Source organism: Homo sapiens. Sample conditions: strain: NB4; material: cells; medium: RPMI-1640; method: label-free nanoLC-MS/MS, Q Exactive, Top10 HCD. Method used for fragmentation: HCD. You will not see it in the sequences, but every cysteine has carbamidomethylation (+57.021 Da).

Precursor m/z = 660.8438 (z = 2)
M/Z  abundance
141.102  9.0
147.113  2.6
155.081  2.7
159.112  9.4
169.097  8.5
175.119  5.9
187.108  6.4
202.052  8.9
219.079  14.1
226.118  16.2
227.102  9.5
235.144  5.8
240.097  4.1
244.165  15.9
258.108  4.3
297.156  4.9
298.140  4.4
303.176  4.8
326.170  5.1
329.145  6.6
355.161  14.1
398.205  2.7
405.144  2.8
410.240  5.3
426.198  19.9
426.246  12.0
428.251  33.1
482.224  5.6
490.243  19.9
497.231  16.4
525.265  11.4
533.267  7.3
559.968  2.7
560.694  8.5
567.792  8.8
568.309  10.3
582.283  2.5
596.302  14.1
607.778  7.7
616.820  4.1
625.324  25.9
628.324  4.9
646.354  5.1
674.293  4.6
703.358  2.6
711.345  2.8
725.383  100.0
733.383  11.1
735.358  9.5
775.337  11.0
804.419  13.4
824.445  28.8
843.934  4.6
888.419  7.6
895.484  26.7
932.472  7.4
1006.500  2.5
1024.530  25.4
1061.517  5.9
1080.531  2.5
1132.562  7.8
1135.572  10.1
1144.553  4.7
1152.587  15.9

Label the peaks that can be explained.
141.102 (a2), 147.113 (y1), 169.097 (b2), 226.118 (int(PQ)), 227.102 (int(EP)), 240.097 (int(QE-H2O)), 244.165 (y2), 258.108 (int(QE)), 297.156 (b3), 298.140 (int(PAE)), 329.145 (int(QEA)), 355.161 (int(PQE)), 398.205 (a4), 410.240 (y4-H2O), 426.198 (b4), 428.251 (y4), 482.224 (int(PAEPS)), 497.231 (b5), 525.265 (int(PQEAV)), 567.792 (y11-H2O 2+), 568.309 (a6), 596.302 (b6), 616.820 (y12-NH3 2+), 625.324 (y12 2+), 628.324 (y6), 725.383 (y7), 824.445 (y8), 895.484 (y9), 1024.530 (y10), 1135.572 (y11-NH3), 1152.587 (y11)

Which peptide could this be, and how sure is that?
APQEAVPAEPSPK
Match confidence: 99%

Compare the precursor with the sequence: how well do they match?
Theoretical m/z = 660.8433, thus error = +0.7 ppm.

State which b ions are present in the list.
b2, b3, b4, b5 and b6.